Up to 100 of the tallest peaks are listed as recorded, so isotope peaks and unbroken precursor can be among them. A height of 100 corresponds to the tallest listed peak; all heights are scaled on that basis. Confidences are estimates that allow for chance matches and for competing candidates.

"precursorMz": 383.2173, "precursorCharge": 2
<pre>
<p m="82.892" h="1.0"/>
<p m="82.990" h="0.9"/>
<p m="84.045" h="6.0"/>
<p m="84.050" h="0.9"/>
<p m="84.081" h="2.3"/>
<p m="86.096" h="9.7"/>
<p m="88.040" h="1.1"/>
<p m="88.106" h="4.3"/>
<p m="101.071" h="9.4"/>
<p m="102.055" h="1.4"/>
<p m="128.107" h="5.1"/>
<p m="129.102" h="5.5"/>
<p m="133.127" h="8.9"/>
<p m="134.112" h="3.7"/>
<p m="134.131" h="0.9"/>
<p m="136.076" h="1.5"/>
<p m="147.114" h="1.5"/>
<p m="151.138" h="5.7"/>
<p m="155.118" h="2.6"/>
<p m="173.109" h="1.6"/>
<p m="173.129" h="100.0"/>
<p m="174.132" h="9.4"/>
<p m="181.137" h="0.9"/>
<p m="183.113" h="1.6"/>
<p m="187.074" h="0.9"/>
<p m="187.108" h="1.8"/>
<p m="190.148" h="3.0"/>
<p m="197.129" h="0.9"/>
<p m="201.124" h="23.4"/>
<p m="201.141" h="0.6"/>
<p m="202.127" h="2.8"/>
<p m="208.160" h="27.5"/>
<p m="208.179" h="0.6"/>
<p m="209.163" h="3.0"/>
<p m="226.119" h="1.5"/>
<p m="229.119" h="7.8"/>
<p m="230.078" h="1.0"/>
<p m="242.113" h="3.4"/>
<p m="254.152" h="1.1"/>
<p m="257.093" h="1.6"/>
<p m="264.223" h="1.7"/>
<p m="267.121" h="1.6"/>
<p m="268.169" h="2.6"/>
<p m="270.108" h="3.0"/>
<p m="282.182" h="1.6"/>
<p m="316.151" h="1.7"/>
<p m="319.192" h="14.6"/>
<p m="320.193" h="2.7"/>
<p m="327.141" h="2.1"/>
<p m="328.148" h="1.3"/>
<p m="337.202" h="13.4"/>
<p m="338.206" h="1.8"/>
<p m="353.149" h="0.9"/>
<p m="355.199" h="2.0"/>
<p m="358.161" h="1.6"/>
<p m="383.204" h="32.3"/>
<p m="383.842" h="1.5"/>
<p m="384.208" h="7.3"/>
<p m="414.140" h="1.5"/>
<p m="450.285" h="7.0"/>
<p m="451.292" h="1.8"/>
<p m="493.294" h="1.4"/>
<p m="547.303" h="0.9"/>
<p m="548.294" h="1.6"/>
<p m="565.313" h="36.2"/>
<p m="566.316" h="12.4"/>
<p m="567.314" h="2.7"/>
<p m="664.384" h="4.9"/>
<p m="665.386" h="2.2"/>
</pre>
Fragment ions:
- y1, 151.138
- y2, 208.160
- y3, 337.202
- y4, 450.285
- y5, 565.313
- y6, 664.384
- b2, 201.124
- b3, 316.151
- y1-18, 133.127
- y1-17, 134.112
- y2-18, 190.148
- y3-18, 319.192
- y5-18, 547.303
- b2-18, 183.113
- a2, 173.129
- internal DI, 229.119
- internal DIE, 358.161
- E-18 immonium, 84.045
- L/I immonium, 86.096
- D immonium, 88.040
- E immonium, 102.055
- y1-18 isotope, 134.131
- a2 isotope, 174.132
- b2 isotope, 202.127
- y2 isotope, 209.163
- y3-18 isotope, 320.193
- y3 isotope, 338.206
- y4 isotope, 451.292
- y5 isotope, 566.316
- y5 2nd isotope, 567.314
- y6 isotope, 665.386
Putative peptide: TVDIEGK[Label:2H(4)]
P(correct): 80%
Next best: TVDLEGK[Label:2H(4)], probability 20%

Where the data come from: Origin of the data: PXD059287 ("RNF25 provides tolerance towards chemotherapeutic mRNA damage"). Organism(s): Homo sapiens. Sample details: strain: HAP1; material: cells; dose: 5 µM; time: 4 hours; extract: diGly (ubiquitin remnant) peptide enrichment. The peptides result from digestion with trypsin. Spectra were acquired by HCD fragmentation; the instrument was Q Exactive Plus.